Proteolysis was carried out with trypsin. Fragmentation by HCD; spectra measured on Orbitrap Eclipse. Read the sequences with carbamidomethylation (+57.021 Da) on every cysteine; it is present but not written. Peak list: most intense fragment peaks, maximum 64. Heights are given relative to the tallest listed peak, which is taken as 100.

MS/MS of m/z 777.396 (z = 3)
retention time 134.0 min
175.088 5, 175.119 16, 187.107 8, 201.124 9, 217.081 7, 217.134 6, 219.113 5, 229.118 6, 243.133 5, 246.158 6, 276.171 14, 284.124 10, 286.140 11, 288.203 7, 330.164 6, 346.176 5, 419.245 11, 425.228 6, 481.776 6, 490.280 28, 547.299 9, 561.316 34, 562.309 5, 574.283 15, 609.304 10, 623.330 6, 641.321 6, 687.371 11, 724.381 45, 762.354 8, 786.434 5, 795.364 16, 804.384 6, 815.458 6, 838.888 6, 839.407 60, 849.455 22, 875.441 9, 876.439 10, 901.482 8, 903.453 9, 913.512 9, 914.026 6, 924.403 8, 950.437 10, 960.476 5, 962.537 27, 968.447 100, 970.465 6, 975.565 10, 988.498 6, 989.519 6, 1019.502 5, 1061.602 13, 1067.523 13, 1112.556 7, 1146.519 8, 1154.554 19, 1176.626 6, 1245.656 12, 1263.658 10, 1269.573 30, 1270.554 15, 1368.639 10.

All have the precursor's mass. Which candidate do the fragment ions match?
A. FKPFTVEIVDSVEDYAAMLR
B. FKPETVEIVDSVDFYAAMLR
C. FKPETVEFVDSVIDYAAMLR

Choice A (FKPFTVEIVDSVEDYAAMLR).

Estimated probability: 99%
Peak assignments: [(968.45, "y8"), (839.41, "y7"), (724.38, "y6"), (561.32, "y5"), (1269.57, "y11"), (490.28, "y4"), (962.54, "b8"), (849.46, "b7"), (1154.55, "y10"), (175.12, "y1"), (574.28, "internal-PFTVE"), (276.17, "b2"), (1061.60, "b9"), (1067.52, "y9"), (1245.66, "b11-H2O"), (687.37, "internal-PFTVEI"), (419.25, "y3"), (1368.64, "y12"), (876.44, "b15-H2O 2+"), (950.44, "y8-H2O"), (1263.66, "b11"), (201.12, "internal-TV"), (187.11, "internal-SV"), (288.20, "y2"), (330.16, "internal-TVE"), (229.12, "internal-VE"), (425.23, "b7 2+"), (623.33, "b11-H2O 2+"), (970.47, "y17-H2O 2+"), (1176.63, "b10"), (481.78, "b8 2+"), (1019.50, "y18-NH3 2+"), (346.18, "internal-PFT"), (243.13, "internal-EI")]